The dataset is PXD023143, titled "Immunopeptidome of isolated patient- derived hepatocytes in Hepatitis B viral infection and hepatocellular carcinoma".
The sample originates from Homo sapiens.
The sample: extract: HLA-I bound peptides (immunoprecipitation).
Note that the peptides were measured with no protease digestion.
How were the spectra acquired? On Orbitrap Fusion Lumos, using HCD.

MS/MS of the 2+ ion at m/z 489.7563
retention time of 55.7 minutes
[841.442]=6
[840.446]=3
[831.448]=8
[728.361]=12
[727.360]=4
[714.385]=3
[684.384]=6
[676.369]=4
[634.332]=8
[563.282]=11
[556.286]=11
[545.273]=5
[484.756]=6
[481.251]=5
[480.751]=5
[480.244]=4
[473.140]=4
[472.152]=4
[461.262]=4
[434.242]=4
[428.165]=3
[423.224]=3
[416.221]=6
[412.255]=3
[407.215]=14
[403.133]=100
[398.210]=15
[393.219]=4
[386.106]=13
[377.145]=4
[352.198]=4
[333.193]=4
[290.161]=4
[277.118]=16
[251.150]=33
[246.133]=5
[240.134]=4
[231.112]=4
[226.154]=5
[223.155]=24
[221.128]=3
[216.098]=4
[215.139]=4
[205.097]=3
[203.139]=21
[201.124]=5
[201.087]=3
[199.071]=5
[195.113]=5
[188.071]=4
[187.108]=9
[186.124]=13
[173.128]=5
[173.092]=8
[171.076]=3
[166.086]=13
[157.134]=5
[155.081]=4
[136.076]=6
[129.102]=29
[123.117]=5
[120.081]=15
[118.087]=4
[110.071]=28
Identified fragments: b2 251.150, Imm-H 110.071, a2 223.155, y2-H2O 277.118, Imm-F 120.081, b7-H2O(2+) 398.210, b7(2+) 407.215, y1 166.086, y6 728.361, b5 556.286, y7 841.442, b6 684.384, p-H2O(2+) isotope 481.251, p-H2O(2+) 480.751, internal FGK 333.193, b3 352.198, internal TFGK 434.242, y4 480.244, y3 423.224
Interpretation: HLTFGKEF
Match probability: 0.99
Alternatives: -
Molecular formula: C47H67N11O12 | Precursor mass error: +1.0 ppm | Share of listed intensity explained: 38% | Bonds covered: 7 of 7 | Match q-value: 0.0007 | From protein: Prohibitin 1 (PHB1, P35232) | Order not fixed by the main ion series: none